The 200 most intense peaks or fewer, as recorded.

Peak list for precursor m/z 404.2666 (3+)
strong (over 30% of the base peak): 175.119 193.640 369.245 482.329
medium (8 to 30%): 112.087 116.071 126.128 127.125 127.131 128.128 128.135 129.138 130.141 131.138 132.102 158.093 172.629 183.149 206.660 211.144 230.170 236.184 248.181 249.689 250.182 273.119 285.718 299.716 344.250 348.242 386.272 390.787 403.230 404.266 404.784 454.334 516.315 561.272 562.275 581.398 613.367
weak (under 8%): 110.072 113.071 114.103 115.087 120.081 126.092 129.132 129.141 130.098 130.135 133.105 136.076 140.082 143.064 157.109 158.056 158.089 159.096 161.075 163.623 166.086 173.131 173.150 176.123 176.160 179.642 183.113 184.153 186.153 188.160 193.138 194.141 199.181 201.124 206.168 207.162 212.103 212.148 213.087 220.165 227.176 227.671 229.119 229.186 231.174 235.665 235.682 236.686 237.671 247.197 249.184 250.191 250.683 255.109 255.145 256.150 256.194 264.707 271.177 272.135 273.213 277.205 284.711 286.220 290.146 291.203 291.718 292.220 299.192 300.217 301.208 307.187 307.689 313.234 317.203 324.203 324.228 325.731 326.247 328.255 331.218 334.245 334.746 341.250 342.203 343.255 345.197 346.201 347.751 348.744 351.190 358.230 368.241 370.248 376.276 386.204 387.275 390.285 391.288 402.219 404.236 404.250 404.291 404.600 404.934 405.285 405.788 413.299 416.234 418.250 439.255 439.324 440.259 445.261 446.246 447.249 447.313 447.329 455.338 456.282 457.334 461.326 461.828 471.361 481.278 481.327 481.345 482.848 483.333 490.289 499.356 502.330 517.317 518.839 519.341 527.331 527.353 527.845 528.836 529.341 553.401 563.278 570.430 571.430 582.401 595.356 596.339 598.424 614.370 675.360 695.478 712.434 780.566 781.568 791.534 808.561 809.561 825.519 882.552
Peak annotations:
* 175.119 = y1 +R
* 290.146 = y2 +D
* 516.315 = y4 +LL
* 613.367 = y5 +P
* 307.187 = y5²⁺
* 712.434 = y6 +V
* 825.519 = y7 +L
* 386.272 = b1 +[TMT6plex]-R
* 193.640 = b1²⁺
* 499.356 = b2 +L
* 250.182 = b2²⁺
* 598.424 = b3 +V
* 299.716 = b3²⁺
* 695.478 = b4 +P
* 348.242 = b4²⁺
* 808.561 = b5 +L
* 461.326 = b6²⁺ +L
* 518.839 = b7²⁺ +D
* 157.109 = y1-H2O
* 158.093 = y1-NH3
* 272.135 = y2-H2O
* 273.119 = y2-NH3
* 386.204 = y3-NH3
* 595.356 = y5-H2O
* 596.339 = y5-NH3
* 481.345 = b2-H2O
* 482.329 = b2-NH3
* 581.398 = b3-NH3
* 291.203 = b3-NH3²⁺
* 791.534 = b5-NH3
* 471.361 = a2
* 570.430 = a3
* 780.566 = a5
* 404.266 = precursor³⁺
* 183.149 = int. PL-CO
* 199.181 = int. LL-CO
* 201.124 = int. LD-CO
* 211.144 = int. PL
* 227.176 = int. LL
* 229.119 = int. LD
* 324.228 = int. PLL
* 342.203 = int. LLD
* 439.255 = int. PLLD
* 112.087 = Imm-R-NH3
* 230.170 = cleaved tag
* 126.128 = reporter ion
* 127.125 = reporter ion
* 127.131 = reporter ion
* 128.128 = reporter ion
* 128.135 = reporter ion
* 129.132 = reporter ion
* 129.138 = reporter ion
* 129.141 = reporter ion
* 130.135 = reporter ion
* 130.141 = reporter ion
* 131.138 = reporter ion
* 159.096 = y1-NH3 M+1
* 176.123 = y1 M+1
* 184.153 = int. PL-CO M+1
* 194.141 = b1²⁺ M+1
* 212.148 = int. PL M+1
* 231.174 = cleaved tag M+1
* 250.683 = b2²⁺ M+1
* 300.217 = b3²⁺ M+1
* 307.689 = y5²⁺ M+1
* 348.744 = b4²⁺ M+1
* 387.275 = b1 M+1
* 404.600 = precursor³⁺ M+1
* 404.934 = precursor³⁺ M+2
* 440.259 = int. PLLD M+1
* 461.828 = b6²⁺ M+1
* 483.333 = b2-NH3 M+1
* 517.317 = y4 M+1
* 519.341 = b7²⁺ M+1
* 571.430 = a3 M+1
* 582.401 = b3-NH3 M+1
* 614.370 = y5 M+1
* 781.568 = a5 M+1
* 809.561 = b5 M+1
Top candidate: [TMT6plex]-RLVPLLDR
Probability: 0.99
PTMs: a TMT 6/10/11-plex tag on the N-terminus
Formula: C52[13C]4H100N15[15N]O13
Theoretical neutral mass: 1209.7760 Da
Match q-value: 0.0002
Observed mass: 1209.778 Da
Order not fixed by the main ion series: none

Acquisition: The biological source of the sample is Emiliania huxleyi. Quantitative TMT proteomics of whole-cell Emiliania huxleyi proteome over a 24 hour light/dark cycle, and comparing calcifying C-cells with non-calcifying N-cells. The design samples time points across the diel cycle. Digestion enzyme: trypsin. Fragmentation by HCD; spectra measured on Q Exactive HF.